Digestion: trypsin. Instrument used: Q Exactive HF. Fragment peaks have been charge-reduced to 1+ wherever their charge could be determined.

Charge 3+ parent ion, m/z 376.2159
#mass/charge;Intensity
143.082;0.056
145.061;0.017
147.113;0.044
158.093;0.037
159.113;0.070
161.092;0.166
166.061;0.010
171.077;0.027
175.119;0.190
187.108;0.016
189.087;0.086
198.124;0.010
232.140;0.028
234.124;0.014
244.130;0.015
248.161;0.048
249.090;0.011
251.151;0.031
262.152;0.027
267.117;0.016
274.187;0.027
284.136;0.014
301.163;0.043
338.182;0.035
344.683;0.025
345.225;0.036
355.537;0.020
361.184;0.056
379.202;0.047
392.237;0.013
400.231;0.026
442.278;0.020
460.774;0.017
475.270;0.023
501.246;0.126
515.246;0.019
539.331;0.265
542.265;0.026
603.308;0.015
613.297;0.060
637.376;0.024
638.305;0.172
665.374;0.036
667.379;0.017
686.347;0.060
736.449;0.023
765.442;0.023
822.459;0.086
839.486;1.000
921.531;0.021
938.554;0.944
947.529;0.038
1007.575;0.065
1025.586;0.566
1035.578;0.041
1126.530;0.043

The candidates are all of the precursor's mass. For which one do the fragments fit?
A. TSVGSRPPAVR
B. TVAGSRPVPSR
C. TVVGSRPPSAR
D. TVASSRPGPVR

A: TSVGSRPPAVR.

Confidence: 99%
Fragment assignments:
int. GS 145.061
y1-NH3 158.093
int. SV-CO 159.113
a2 161.092
b2-H2O 171.077
y1 175.119
int. SV 187.108
b2 189.087
int. SVG 244.130
y2 274.187
int. GSR 301.163
y3 345.225
int. VGSR 400.231
y4 442.278
y9-H2O++ 460.774
y5 539.331
y7-NH3 765.442
y8-NH3 822.459
y8 839.486
y9-NH3 921.531
y9 938.554
y10-H2O 1007.575
y10 1025.586